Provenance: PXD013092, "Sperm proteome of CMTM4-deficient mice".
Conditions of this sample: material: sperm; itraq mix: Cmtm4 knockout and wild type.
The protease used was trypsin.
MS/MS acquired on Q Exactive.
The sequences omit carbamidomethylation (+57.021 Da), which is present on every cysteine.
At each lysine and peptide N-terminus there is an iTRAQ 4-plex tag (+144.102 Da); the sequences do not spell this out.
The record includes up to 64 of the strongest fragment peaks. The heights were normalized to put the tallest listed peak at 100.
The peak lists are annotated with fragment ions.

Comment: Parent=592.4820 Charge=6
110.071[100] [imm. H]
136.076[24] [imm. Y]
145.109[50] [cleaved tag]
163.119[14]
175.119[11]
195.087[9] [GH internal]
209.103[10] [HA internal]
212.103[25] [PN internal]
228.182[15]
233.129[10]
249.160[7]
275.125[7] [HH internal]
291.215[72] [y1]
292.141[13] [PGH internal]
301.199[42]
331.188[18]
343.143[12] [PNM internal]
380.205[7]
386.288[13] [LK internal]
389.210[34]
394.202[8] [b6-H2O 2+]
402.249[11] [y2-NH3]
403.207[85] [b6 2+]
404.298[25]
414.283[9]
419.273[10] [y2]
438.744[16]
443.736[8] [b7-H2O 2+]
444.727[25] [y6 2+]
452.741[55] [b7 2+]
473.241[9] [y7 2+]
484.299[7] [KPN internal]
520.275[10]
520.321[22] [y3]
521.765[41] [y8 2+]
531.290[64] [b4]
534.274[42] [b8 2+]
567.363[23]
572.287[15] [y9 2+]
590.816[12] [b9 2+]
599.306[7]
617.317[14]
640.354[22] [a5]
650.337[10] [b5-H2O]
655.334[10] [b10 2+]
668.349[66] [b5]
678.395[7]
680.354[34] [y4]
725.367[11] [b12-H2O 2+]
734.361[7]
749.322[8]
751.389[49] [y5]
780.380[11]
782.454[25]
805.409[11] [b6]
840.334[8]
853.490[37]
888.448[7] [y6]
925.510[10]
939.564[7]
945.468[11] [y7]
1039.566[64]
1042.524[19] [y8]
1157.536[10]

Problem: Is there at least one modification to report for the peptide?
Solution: The answer is no.

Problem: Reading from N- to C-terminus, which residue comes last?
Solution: The residue is lysine (K).

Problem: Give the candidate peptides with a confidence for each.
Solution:
1. ALSDHHVYLEGTLLKPNMVTPGHACTQK (0.99)

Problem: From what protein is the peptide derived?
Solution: Fructose-bisphosphate aldolase A (Aldoa, P05064), residues 216 to 243 (not unique: other genes encoding it, 1).

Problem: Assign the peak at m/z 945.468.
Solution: m/z 945.468 represents y7, namely the last 7 residues (GHACTQK), charge 1+.

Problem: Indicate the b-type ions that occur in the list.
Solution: b4, b5, b6, b7, b8, b9 and b10.

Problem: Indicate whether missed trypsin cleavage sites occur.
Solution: No missed sites.